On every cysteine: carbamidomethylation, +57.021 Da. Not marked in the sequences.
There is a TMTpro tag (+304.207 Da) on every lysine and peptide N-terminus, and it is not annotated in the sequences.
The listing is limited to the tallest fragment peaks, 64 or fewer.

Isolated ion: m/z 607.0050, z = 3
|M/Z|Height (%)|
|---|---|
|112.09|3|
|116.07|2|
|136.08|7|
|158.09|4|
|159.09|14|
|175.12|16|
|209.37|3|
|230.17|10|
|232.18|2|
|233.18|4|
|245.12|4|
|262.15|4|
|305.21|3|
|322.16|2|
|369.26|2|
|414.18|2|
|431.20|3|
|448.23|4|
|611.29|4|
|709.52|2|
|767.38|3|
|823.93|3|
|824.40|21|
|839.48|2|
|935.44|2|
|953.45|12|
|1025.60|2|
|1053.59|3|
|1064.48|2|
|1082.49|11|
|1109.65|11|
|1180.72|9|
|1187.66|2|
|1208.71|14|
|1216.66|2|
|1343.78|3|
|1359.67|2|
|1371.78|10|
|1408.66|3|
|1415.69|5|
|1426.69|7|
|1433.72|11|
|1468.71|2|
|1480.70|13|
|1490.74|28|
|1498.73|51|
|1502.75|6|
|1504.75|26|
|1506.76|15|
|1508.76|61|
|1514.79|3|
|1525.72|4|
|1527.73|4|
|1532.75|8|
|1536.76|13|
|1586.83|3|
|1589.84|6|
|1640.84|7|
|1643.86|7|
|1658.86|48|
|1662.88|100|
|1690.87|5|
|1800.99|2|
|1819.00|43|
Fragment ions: [(175.12, "y1"), (262.15, "y2"), (448.23, "y3"), (611.29, "y4"), (767.38, "y6"), (824.40, "y7"), (953.45, "y8"), (1082.49, "y9"), (369.26, "b1++"), (1109.65, "b5"), (1208.71, "b6"), (1371.78, "b7"), (158.09, "y1-NH3"), (245.12, "y2-NH3"), (431.20, "y3-NH3"), (935.44, "y8-H2O"), (1064.48, "y9-H2O"), (709.52, "a1"), (1180.72, "a6"), (1343.78, "a7"), (1819.00, "parent"), (112.09, "R-NH3 immonium"), (136.08, "Y immonium"), (159.09, "W immonium"), (305.21, "tag ion")]
First choice: KEEGGVYWSR
Match probability: 0.99
Not ruled out: none found
Elemental formula: C70[13C]14H129N17[15N]4O23 | Calculated mass: 1817.9921 Da | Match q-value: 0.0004 | Organism: Python bivittatus | Neutral mass: 1817.993 Da

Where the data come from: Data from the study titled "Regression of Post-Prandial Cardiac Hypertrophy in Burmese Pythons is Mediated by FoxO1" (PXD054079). The biological source of the sample is Python bivittatus. The protease used was trypsin. MS instrument: Q Exactive HF-X. Fragment peaks have been charge-reduced to 1+ wherever their charge could be determined.